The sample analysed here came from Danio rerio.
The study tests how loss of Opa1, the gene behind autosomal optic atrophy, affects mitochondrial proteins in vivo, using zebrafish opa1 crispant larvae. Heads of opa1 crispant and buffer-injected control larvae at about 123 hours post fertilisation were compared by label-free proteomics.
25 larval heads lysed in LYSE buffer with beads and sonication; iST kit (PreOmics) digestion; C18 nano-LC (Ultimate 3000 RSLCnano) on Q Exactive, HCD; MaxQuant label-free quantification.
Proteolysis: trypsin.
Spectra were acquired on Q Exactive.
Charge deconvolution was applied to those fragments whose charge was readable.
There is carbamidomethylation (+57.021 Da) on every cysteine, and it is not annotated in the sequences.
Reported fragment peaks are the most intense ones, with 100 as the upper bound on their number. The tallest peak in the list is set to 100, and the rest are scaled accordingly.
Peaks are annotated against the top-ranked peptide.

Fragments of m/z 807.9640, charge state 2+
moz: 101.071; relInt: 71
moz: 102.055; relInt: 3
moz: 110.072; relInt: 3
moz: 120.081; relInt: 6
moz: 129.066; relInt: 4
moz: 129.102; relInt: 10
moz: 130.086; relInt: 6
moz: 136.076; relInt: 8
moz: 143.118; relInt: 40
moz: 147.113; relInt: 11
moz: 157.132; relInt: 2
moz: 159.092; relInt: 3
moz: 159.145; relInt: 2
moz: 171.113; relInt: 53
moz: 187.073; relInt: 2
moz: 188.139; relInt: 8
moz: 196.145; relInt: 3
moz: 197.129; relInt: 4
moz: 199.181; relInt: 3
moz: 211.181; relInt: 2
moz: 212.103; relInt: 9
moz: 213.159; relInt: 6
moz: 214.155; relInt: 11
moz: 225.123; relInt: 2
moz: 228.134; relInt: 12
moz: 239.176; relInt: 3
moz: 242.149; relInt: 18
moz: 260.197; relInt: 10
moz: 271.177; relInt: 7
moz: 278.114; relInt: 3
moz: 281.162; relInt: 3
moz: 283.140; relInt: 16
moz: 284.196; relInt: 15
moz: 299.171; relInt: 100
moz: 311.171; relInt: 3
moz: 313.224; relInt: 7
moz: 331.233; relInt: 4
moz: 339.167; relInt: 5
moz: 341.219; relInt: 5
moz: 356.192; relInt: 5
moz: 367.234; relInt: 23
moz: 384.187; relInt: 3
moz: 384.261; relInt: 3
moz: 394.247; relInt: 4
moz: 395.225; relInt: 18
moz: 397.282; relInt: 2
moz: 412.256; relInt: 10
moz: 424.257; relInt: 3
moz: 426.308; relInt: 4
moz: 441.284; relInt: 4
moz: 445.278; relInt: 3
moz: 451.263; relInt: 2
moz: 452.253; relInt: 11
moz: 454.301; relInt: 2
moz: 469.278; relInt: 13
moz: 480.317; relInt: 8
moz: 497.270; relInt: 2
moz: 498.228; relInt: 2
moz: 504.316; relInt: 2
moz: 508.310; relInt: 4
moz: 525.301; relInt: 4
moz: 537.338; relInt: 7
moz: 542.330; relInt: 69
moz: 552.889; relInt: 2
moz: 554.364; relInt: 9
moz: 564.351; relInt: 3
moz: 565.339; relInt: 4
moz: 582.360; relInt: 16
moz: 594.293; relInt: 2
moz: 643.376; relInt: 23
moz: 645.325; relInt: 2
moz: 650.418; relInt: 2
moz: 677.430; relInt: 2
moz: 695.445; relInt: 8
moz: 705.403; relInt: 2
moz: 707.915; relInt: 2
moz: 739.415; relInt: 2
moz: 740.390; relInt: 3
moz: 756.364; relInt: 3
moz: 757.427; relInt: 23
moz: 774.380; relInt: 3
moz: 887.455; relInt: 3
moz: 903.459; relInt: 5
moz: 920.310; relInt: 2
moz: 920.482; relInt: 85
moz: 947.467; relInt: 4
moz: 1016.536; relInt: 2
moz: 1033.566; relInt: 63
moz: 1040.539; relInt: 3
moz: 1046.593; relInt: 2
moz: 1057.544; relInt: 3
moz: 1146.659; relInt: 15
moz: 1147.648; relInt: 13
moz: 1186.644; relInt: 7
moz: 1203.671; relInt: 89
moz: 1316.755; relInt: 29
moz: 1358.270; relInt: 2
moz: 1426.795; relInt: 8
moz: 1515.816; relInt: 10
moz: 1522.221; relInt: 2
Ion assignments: y1 +K = 147.113; y2 +L = 260.197; y3 +A = 331.233; y4 +N = 445.278; y5 +P = 542.330; y6 +T = 643.376; y7 +N = 757.427; y8 +Y = 920.482; y9 +L = 1033.566; y10 +L = 1146.659; y11 +G = 1203.671; y12 +L = 1316.755; b2 +GL = 171.113; b3 +Q = 299.171; b4 +L = 412.256; b5 +G = 469.278; b6 +L = 582.360; b7 +L = 695.445; y1-H2O = 129.102; y1-NH3 = 130.086; y3-H2O = 313.224; y5-NH3 = 525.301; y7-H2O = 739.415; y7-NH3 = 740.390; y8-NH3 = 903.459; y9-NH3 = 1016.536; y11-NH3 = 1186.644; y13-H2O = 1426.795; b3-H2O = 281.162; b4-H2O = 394.247; b4-NH3 = 395.225; b5-H2O = 451.263; b5-NH3 = 452.253; b6-H2O = 564.351; b6-NH3 = 565.339; b7-H2O = 677.430; a2 = 143.118; a3 = 271.177; a4 = 384.261; a5 = 441.284; a6 = 554.364; internal PN = 212.103; internal LQ-CO = 214.155; internal LQ = 242.149; internal YN = 278.114; internal PNA = 283.140; internal LGL = 284.196; internal TPNA = 384.187; internal LGLL = 397.282; immonium Q = 101.071; immonium Y = 136.076
What it could be:
1. GLQLGLLYNTPNALK (near certain)
Mods: none
Chemical formula: C74H123N19O21
Theoretical neutral mass: 1613.9141 Da
Bonds covered: 13 of 14
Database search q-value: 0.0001
Protein: Enoyl-CoA delta isomerase 1, mitochondrial (eci1, A0A8M1P1C1)
Observed mass: 1613.913 Da